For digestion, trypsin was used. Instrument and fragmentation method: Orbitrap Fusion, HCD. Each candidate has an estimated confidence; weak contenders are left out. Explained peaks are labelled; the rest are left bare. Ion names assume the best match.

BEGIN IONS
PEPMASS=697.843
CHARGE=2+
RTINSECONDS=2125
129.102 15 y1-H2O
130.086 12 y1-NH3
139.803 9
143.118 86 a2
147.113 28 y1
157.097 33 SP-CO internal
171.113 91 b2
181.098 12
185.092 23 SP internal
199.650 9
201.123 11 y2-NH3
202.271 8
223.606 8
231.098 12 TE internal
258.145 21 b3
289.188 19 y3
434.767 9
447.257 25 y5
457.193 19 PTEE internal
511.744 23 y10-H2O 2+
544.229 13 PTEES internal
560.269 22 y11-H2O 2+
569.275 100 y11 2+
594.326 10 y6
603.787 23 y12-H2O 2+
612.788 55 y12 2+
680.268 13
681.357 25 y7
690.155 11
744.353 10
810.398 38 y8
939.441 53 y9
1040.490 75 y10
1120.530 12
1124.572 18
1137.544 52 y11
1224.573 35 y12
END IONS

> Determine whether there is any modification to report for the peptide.
No reportable modification.

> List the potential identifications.
AVSPTEESFSAAAK
Confidence in the match: almost certain, 99%
Other contenders: none found